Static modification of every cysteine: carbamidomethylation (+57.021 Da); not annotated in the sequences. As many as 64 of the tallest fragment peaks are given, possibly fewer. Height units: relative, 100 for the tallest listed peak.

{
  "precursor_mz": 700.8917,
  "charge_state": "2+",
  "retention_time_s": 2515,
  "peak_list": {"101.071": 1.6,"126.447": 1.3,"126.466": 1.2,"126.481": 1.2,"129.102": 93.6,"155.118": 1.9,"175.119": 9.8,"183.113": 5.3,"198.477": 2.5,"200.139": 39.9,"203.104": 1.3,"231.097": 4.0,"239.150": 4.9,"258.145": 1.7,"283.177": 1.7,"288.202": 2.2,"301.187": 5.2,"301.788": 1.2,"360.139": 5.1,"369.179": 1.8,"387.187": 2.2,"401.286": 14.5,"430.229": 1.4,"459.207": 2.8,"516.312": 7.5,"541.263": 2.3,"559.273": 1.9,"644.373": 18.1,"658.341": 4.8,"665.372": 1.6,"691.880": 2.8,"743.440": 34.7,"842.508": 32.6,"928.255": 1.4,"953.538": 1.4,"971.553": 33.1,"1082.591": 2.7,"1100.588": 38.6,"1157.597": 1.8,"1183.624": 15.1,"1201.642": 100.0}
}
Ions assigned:
mz,ion
175.12,y1
288.20,y2
401.29,y3
516.31,y4
644.37,y5
743.44,y6
842.51,y7
971.55,y8
1100.59,y9
1201.64,y10
665.37,y11++
200.14,b2
301.19,b3
430.23,b4
559.27,b5
658.34,b6
953.54,y8-H2O
1082.59,y9-H2O
1183.62,y10-H2O
183.11,b2-NH3
283.18,b3-H2O
541.26,b5-H2O
691.88,prec-H2O++
203.10,internal-TE-CO
231.10,internal-TE
360.14,internal-TEE
459.21,internal-TEEV
101.07,imm(Q)
Putative peptide: AKTEEVVQDILR (0.99)
Modified residues: none; Share of listed intensity explained: 77%; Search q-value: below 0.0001; Protein match: homoisocitrate dehydrogenase (SMACR_00496, A0A8S9A0K1); Protein positions: 344-355; Neutral mass: 1399.769 Da

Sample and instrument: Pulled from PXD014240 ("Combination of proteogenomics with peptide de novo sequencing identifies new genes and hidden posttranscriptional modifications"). The sample derives from Sordaria macrospora. The sample: strain: R19027 (wild type); genotype: wild type; genome: PRJNA391581; material: mycelium; time: 7 days; medium: BMM liquid medium; method: trypsin digestion, pH 8. For digestion, trypsin was used.